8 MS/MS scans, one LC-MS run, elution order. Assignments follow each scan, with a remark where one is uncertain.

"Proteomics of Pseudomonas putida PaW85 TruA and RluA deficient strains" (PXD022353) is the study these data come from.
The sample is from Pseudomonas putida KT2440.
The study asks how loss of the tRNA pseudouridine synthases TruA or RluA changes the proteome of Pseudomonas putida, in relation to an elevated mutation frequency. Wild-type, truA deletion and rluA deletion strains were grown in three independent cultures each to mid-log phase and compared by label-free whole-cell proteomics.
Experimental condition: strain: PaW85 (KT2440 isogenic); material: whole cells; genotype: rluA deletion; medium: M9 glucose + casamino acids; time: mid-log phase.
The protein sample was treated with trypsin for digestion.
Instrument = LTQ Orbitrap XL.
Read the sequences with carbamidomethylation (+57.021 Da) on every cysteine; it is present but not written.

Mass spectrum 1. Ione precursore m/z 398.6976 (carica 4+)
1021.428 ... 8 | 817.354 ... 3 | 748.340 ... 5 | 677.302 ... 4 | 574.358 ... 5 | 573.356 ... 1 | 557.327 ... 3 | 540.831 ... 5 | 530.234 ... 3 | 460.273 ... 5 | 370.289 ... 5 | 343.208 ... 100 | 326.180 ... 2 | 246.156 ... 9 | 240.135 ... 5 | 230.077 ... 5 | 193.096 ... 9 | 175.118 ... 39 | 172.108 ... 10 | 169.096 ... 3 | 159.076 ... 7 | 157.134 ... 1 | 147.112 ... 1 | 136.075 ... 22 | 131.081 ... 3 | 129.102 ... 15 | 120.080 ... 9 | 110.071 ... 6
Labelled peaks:
110.071	H immonium
120.080	F immonium
131.081	internal AS-CO
136.075	Y immonium
159.076	internal AS
169.096	internal PA
172.108	y3 2+
175.118	y1
230.077	internal DN
246.156	y2
326.180	y3-NH3
343.208	y3
530.234	b4
677.302	b5
748.340	b6
817.354	b7-H2O
1021.428	b9
Best candidate: YTHQFASADNIPAR picked at isotope +1
Probability correct: 99%
Mods: none; Chemical formula: C70H103N21O22; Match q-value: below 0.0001

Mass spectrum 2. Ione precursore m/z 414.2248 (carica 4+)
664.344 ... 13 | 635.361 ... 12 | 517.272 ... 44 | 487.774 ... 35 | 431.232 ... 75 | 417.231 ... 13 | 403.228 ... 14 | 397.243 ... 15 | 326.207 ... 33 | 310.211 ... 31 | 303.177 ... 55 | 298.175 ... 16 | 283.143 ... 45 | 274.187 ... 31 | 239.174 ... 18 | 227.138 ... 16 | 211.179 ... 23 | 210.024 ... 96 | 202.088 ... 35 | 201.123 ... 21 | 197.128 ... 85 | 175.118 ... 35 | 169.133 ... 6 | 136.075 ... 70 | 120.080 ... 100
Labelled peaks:
120.080	F immonium
175.118	y1
274.187	y2
403.228	y3
431.232	b7 2+
487.774	b8 2+
635.361	b5
Best candidate: LLDRHPELFEEVR picked at isotope +1
Probability correct: 99%
Mods: none; Chemical formula: C74H117N21O22; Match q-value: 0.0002

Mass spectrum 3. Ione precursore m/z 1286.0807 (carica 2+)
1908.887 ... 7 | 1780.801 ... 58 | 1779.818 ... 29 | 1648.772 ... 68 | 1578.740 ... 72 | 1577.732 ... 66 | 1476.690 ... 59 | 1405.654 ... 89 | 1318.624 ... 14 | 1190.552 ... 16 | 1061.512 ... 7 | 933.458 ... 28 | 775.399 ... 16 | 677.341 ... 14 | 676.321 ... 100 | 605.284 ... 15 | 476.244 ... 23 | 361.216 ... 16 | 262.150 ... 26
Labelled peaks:
262.150	y2
361.216	y3
476.244	y4
605.284	y5
676.321	y6
775.399	y7
933.458	y9
1061.512	y10
1190.552	y11
1318.624	y12
1405.654	y13
1476.690	y14
1577.732	y15
1578.740	y15 isotope
1648.772	y16
1779.818	y17
Best candidate: ISDMSQQMATASQQ[Deamidated]QSAVAEDVSR picked at isotope +2
Probability correct: 80%

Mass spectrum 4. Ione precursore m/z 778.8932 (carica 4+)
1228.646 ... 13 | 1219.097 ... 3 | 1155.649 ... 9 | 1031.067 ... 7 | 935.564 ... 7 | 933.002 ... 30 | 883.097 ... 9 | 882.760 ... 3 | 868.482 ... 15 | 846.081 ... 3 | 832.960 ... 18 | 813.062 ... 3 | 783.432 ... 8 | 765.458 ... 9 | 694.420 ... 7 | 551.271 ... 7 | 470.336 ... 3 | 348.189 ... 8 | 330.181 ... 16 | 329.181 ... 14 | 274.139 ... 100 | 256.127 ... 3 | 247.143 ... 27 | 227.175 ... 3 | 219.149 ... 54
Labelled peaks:
219.149	a2
247.143	b2
329.181	internal TVQ
330.181	b3-H2O
348.189	b3
470.336	y4
694.420	y6
765.458	y7
935.564	y9
1155.649	y11
Best candidate: FVTVQVNGGGNHQECLDVGYAVAHSPLIK picked at isotope +3
Probability correct: 45%
Close rivals: FVTVQVN[Deamidated]GGGNHQECLDVGYAVAHSPLIK picked at isotope +2 (confidence 35%); FVTVQVNGGGN[Deamidated]HQECLDVGYAVAHSPLIK picked at isotope +2 (confidence 5%)
The 1 Da shift has two readings: isotope or deamidation.

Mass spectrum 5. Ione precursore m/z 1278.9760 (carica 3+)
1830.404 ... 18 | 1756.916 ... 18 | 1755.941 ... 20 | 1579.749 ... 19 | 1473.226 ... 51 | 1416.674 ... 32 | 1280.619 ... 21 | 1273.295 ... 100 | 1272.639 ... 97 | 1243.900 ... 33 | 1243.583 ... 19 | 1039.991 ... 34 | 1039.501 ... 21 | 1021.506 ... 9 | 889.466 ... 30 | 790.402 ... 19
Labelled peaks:
790.402	y8
889.466	y9
1021.506	b20 2+
1039.501	y20 2+
1272.639	prec-NH3 3+
1280.619	y25-H2O 2+
1416.674	y14
1579.749	y15
1755.941	b17
Best candidate: AATEALKRFPAVNASIDGNDIVYHGFADVGVAVSSDR picked at isotope +2
Probability correct: 30%
Close rivals: AATEALKRFPAVN[Deamidated]ASIDGNDIVYHGFADVGVAVSSDR picked at isotope +1 (confidence 15%); AATEALKRFPAVNASIDGN[Deamidated]DIVYHGFADVGVAVSSDR picked at isotope +1 (confidence 15%)
The 1 Da shift has two readings: isotope or deamidation.

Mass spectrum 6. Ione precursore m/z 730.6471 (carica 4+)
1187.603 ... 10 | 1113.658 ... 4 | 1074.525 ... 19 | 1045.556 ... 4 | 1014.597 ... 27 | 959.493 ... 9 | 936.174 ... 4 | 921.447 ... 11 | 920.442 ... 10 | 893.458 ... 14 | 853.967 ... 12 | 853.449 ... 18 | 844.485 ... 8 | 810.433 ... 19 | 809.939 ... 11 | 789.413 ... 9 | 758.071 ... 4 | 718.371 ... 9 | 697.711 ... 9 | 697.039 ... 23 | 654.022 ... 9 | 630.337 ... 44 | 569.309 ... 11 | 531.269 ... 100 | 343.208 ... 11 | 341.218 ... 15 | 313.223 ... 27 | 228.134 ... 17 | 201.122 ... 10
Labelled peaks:
201.122	internal SL
228.134	b3
313.223	a4
341.218	b4
343.208	y3
531.269	y5
630.337	y6
654.022	b18 3+
697.039	b19 3+
809.939	b15 2+
959.493	y9
1074.525	y10
1187.603	y11
Best candidate: LGGIIIHSLHPDDLHLLDEVTVGMPAR picked at isotope +1
Probability correct: 90%
Mods: none; Chemical formula: C130H212N36O38S; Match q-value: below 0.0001

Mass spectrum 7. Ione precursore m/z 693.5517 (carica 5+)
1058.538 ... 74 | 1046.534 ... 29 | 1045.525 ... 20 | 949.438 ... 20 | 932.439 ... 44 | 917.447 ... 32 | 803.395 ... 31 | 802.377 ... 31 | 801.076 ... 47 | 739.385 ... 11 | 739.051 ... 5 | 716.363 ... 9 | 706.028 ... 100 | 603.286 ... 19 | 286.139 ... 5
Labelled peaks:
286.139	b3
706.028	y19 3+
739.051	y20 3+
739.385	y20 3+ isotope
801.076	y22 3+
802.377	b8
803.395	y14 2+
949.438	b9
1058.538	y19 2+
Best candidate: VGESAMLNFIGEVPAVDKVVAIGDCHLHHYGK picked at isotope +1
Probability correct: 60%

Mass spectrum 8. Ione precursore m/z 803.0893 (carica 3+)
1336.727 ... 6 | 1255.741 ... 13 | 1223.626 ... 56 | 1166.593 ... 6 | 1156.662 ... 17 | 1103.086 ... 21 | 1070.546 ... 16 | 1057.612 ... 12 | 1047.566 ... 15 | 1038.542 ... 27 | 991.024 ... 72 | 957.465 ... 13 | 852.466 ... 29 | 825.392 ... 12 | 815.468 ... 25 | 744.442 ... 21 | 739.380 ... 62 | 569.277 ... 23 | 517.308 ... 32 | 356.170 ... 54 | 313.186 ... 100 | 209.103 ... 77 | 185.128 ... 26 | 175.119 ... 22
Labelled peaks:
175.119	y1
209.103	b2
356.170	b3
569.277	y5
739.380	y7
825.392	b8-H2O
852.466	y8
957.465	b10
1038.542	y9
1070.546	b11
1166.593	y10
1223.626	y11
1336.727	y12
Best candidate: AHFVGLSMGGLIGQWLGIHAGER picked at isotope +1
Probability correct: 99%
Mods: none; Chemical formula: C109H168N32O28S; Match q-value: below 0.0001